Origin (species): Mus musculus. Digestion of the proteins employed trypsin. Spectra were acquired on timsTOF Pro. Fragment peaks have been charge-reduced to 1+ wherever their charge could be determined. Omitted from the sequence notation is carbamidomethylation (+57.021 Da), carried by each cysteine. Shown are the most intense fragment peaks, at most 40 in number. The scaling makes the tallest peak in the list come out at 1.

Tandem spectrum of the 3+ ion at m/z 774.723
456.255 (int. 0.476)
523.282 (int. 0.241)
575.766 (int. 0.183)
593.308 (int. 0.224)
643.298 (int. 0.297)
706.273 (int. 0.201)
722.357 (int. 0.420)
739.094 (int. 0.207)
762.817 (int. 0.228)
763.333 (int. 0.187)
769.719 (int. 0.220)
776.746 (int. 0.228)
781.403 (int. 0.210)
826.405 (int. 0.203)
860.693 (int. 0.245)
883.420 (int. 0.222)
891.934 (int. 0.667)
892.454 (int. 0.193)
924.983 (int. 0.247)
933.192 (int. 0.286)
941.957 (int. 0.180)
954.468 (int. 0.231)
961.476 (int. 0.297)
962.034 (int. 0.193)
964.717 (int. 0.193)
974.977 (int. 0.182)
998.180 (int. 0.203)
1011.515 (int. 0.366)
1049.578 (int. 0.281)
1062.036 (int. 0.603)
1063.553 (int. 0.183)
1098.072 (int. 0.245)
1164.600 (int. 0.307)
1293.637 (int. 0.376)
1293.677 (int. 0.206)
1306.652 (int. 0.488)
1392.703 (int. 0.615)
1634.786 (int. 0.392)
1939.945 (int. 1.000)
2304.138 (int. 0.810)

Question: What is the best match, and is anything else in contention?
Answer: QAALGVMQMVEDTLIEHAHTK
Conf.: firm

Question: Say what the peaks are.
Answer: 456.255 [y_4]; 593.308 [y_5]; 722.357 [y_6]; 1049.578 [y_9]; 1164.600 [y_10]; 1293.637 [y_11]; 1392.703 [y_12]; 826.405 [y_14++]; 891.934 [y_15++]; 1062.036 [y_19++]; 1634.786 [y_14-NH3]; 883.420 [y_15-NH3++]; 961.476 [y_17-NH3++]; 523.282 [b_6-NH3]; 781.403 [b_8-H2O]; 1011.515 [b_10-H2O]

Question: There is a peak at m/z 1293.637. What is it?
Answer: The peak at m/z 1293.637 is assigned to y_11, which represents the last 11 residues (EDTLIEHAHTK), charge 1+.

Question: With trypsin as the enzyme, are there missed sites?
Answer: There are none.